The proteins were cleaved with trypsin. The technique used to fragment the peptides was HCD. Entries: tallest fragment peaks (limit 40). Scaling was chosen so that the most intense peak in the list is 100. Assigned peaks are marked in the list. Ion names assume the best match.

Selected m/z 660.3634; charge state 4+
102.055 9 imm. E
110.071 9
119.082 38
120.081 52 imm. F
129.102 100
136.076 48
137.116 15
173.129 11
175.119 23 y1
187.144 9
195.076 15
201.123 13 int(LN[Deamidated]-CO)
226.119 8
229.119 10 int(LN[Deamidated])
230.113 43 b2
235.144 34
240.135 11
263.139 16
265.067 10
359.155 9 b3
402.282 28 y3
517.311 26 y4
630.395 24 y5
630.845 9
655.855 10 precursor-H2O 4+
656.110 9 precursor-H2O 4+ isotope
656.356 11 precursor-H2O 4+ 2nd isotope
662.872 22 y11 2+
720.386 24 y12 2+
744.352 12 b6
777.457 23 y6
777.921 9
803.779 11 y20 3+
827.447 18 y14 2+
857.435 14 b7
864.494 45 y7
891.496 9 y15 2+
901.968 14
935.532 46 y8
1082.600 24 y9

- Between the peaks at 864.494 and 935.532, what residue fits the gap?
  Peak-to-peak difference 71.038; matches alanine (A), residue mass 71.037.

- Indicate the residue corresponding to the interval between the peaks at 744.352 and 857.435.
  A difference of 113.083 is observed; it matches leucine or isoleucine (L/I), residue mass 113.084.

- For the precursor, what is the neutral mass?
  The m/z less the proton mass (1.00728), all multiplied by 4, is 2637.424 Da.

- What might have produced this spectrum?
  TQEKEQIKTLN[Deamidated]NKFASFIDKVR
Conf.: 95%
Not ruled out: TQEKEQIKTLNN[Deamidated]KFASFIDKVR (5%)

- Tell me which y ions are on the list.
  y1, y3, y4, y5, y6, y7, y8, y9, y11, y12, y14, y15 and y20.

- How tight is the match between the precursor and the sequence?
  theoretical_mz=660.3604; error=+4.5 ppm.